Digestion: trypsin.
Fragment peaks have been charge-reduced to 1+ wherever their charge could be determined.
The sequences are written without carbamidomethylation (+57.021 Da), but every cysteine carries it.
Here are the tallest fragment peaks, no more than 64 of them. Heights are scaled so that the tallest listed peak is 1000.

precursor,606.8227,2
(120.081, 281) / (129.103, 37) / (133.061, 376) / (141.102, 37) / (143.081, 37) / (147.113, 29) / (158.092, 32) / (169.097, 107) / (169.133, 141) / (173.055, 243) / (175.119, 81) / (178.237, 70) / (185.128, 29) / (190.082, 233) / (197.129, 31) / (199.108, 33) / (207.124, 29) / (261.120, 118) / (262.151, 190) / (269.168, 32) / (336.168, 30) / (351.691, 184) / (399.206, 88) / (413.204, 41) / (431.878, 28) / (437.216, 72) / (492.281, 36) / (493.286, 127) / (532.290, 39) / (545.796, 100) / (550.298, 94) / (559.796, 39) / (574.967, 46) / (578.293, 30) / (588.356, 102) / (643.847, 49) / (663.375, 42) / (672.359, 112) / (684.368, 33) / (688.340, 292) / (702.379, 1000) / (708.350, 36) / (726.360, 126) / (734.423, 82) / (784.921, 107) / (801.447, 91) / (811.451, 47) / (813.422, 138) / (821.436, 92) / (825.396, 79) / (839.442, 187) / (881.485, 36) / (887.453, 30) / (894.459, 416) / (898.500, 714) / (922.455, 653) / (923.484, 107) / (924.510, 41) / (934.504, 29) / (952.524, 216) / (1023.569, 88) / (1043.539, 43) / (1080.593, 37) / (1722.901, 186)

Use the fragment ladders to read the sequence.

A precursor at m/z 606.8227 with charge 2+ means a neutral mass of 1211.631 Da.

Beginning at water plus a proton (19.018), read the y ions from the C-terminus:
y1 133.061: +114.043 = N
y2 190.082: +57.021 = G
y3 261.120: +71.038 = A
y? 923.484: +662.364 = an unassigned stretch
Intact peptide (MH+) less the final y ion: 289.15 = an unassigned stretch

b-ion series, N-terminus onward, starting at 1.007 (a proton):
b2 143.081: +142.074 = possibly A + A
b? 726.360: +583.279 = an unassigned stretch
b? 839.442: +113.082 = L/I
b? 952.524: +113.082 = L/I
b? 1023.569: +71.045 = A
b? 1080.593: +57.024 = G
Remainder from the last b ion to MH+ minus water: 114.03 = N

Joining the ladders at b 143.081 and y 923.484: 147.08 = F
Joining the ladders at b 726.360 and y 923.484: 436.20 = an unassigned stretch

Reading, N- to C-terminus: {142.074}F{436.20}LLAGN (unresolved stretches are given as masses). I and L are not distinguished.

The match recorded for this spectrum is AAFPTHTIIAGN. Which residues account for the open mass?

AA accounts for the 142.074 gap (calc. 142.074).
PTHT accounts for the 436.20 gap (calc. 436.207).
Calculated mass 1211.630 Da; observed 1211.631 Da.

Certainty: secure, 98%
Fragment annotation:
- imm F, 120.081
- y_1, 133.061
- b_2, 143.081
- y_2-17, 173.055
- y_2, 190.082
- y_3, 261.120
- a_3, 262.151
- internal-PTH, 336.168
- internal-PTHT, 437.216
- internal-PTHTI, 550.298
- b_7-18, 708.350
- b_7, 726.360
- a_8, 811.451
- b_8-18, 821.436
- b_8, 839.442
- y_9, 923.484
- b_9-18, 934.504
- b_9, 952.524
- b_10, 1023.569
- b_11, 1080.593